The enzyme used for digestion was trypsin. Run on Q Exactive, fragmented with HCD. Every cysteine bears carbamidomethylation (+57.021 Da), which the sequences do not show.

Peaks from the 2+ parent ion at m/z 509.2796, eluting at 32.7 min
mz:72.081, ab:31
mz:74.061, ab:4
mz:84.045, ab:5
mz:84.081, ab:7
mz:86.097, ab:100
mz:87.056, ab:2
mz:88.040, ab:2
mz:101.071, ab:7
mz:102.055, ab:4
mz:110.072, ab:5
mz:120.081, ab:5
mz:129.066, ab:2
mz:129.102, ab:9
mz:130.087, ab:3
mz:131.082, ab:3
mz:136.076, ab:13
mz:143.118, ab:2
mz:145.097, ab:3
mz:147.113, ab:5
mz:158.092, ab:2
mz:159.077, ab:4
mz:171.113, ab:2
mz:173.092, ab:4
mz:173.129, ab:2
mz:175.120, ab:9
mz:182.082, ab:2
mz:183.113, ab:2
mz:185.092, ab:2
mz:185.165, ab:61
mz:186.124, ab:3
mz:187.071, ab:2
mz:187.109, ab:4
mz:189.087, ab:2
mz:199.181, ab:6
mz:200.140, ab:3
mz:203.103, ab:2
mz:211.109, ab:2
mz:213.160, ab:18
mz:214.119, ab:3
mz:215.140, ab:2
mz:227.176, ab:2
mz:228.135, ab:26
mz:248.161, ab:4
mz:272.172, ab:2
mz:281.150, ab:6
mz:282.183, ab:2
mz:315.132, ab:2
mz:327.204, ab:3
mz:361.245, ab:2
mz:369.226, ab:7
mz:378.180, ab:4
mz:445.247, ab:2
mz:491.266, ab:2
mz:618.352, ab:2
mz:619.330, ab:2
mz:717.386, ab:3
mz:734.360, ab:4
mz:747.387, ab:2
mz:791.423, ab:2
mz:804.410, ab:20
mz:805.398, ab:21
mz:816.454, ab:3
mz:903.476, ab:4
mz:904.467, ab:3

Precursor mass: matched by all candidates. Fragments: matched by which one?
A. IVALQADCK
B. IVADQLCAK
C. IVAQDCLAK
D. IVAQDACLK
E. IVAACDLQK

(B)
A count of matched b and y ions gives 5 for A, 8 for B, 6 for C, 6 for D and 5 for E.

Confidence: 0.99
Fragment annotation: 147.113: y1 +K, 378.180: y3 +CA, 491.266: y4 +L, 619.330: y5 +Q, 734.360: y6 +D, 805.398: y7 +A, 904.467: y8 +V, 213.160: b2 +IV, 129.102: y1-H2O, 130.087: y1-NH3, 200.140: y2-H2O, 185.165: a2, 143.118: internal VA-CO, 159.077: internal AD-CO, 171.113: internal VA, 187.071: internal AD, 315.132: internal ADQ, 72.081: immonium V, 84.045: immonium Q-NH3, 84.081: immonium K-NH3, 86.097: immonium L/I, 88.040: immonium D, 101.071: immonium Q